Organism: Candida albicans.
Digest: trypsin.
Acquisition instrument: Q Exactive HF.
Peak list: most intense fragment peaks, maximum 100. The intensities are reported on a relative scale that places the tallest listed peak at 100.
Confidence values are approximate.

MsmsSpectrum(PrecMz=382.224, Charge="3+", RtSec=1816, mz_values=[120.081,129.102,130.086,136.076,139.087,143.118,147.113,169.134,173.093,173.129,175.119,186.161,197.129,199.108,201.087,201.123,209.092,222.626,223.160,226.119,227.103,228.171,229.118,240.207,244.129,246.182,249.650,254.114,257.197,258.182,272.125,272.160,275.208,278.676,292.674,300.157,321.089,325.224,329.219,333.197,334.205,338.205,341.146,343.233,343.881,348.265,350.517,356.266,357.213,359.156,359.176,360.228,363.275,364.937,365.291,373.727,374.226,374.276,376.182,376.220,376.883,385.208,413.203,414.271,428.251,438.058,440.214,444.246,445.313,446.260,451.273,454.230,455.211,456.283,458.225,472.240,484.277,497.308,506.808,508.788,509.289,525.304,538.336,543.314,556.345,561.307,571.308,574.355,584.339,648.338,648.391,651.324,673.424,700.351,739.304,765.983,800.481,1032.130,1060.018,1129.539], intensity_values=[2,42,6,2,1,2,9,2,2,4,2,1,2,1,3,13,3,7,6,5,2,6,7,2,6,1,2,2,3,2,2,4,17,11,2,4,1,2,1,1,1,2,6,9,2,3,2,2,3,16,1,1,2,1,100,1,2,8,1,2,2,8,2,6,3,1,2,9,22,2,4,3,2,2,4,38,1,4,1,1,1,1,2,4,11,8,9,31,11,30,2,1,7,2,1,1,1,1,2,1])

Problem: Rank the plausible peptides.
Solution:
1) DKDIVEAVKK: 99%

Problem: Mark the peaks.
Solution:
129.102: y1-H2O
130.086: y1-NH3
147.113: y1
223.160: y4^2+
226.119: b2-H2O
227.103: b2-NH3
244.129: b2
257.197: y2-H2O
258.182: y2-NH3
275.208: y2
278.676: y5-H2O^2+
300.157: int. VEA
341.146: b3-H2O
343.881: y9^3+
356.266: y3-H2O
357.213: int. KDI
359.156: b3
374.276: y3
376.220: precursor-H2O^3+
428.251: int. EAVK
444.246: a4
445.313: y4
451.273: y8^2+
454.230: b4-H2O
455.211: b4-NH3
456.283: int. KDIV
472.240: b4
506.808: y9-NH3^2+
543.314: a5
556.345: y5-H2O
571.308: b5
574.355: y5
673.424: y6
700.351: b6